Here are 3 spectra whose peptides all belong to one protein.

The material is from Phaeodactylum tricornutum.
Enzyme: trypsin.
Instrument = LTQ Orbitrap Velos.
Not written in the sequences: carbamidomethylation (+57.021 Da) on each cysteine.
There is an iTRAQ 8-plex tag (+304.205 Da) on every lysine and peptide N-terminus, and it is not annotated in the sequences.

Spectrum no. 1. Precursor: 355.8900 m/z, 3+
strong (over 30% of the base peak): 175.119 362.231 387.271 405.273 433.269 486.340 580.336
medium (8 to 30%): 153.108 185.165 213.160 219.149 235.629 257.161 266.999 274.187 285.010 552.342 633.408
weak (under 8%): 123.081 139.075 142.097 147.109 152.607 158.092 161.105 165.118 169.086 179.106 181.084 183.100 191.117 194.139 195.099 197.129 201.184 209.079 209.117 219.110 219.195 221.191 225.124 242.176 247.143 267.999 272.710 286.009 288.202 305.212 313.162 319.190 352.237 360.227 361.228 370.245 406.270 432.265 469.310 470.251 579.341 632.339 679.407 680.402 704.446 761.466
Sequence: GAFVLVR
Posterior probability: 90%
Explained peaks:
* 387.271 = y(3)
* 433.269 = b(2)
* 486.340 = y(4)
* 362.231 = b(1)
* 580.336 = b(3)
* 175.119 = y(1)
* 405.273 = a(2)
* 274.187 = y(2)
* 552.342 = a(3)
* 633.408 = y(5)
* 219.149 = internal FV-CO
* 185.165 = internal VL-CO
* 257.161 = y(2)-NH3
* 213.160 = internal VL
* 370.245 = y(3)-NH3
* 247.143 = internal FV
* 158.092 = y(1)-NH3
* 679.407 = b(4)
* 704.446 = y(6)
* 305.212 = intact tag
* 360.227 = internal FVL
* 469.310 = y(4)-NH3
* 194.139 = y(3) 2+

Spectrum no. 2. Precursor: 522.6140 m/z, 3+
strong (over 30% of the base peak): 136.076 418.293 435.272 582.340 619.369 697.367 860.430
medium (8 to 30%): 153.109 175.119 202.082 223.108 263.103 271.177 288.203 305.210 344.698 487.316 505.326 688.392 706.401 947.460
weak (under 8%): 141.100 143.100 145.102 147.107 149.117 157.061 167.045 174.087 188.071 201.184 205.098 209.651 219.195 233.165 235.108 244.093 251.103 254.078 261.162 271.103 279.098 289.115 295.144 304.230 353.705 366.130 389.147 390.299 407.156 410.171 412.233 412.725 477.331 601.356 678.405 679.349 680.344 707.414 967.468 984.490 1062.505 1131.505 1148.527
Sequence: LSNSYDFFIR
Posterior probability: 99%
Explained peaks:
* 697.367 = y(5)
* 136.076 = immonium Y
* 582.340 = y(4)
* 418.293 = b(1)
* 619.369 = b(3)
* 860.430 = y(6)
* 435.272 = y(3)
* 175.119 = y(1)
* 487.316 = b(2)-H2O
* 505.326 = b(2)
* 305.210 = intact tag
* 706.401 = b(4)
* 947.460 = y(7)
* 688.392 = b(4)-H2O
* 223.108 = internal SY-CO
* 288.203 = y(2)
* 271.177 = y(2)-NH3
* 202.082 = internal SN
* 263.103 = internal DF
* 390.299 = a(1)
* 235.108 = internal DF-CO
* 678.405 = a(4)
* 984.490 = b(6)
* 271.103 = internal SNS-H2O
* 967.468 = b(6)-NH3
* 279.098 = internal YD
* 601.356 = b(3)-H2O
* 251.103 = internal SY
* 410.171 = internal DFF
* 679.349 = y(5)-H2O
* 295.144 = internal FF
* 366.130 = internal SYD
* 680.344 = y(5)-NH3
* 1131.505 = y(9)-NH3
* 174.087 = internal SN-CO
* 289.115 = internal SNS
* 477.331 = a(2)
* 1148.527 = y(9)

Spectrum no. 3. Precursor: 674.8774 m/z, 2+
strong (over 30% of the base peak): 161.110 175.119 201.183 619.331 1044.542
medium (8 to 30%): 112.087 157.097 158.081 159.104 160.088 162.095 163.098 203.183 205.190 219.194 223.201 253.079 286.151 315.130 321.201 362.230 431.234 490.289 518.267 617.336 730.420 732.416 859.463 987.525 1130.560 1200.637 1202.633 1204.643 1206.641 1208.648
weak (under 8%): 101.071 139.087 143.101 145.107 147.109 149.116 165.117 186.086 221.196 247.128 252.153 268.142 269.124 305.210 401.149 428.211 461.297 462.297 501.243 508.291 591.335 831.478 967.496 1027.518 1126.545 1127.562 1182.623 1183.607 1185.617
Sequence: GQEIVSGAQR
Posterior probability: 99%
Explained peaks:
* 175.119 = y(1)
* 619.331 = b(3)
* 362.230 = b(1)
* 732.416 = b(4)
* 730.420 = y(7)
* 490.289 = b(2)
* 518.267 = y(5)
* 859.463 = y(8)
* 617.336 = y(6)
* 286.151 = y(2)-NH3
* 431.234 = y(4)
* 987.525 = y(9)
* 112.087 = immonium R-NH3
* 462.297 = a(2)
* 591.335 = a(3)
* 305.210 = intact tag
* 101.071 = immonium Q
* 501.243 = y(5)-NH3
* 831.478 = b(5)

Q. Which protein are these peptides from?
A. aspartate--tRNA ligase (PTTT1_LOCUS7921, A0A8J9TF93).

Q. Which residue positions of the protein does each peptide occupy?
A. GAFVLVR (132-138), LSNSYDFFIR (490-499), GQEIVSGAQR (500-509).

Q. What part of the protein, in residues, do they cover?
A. A total of 27 of 579 residues (5%).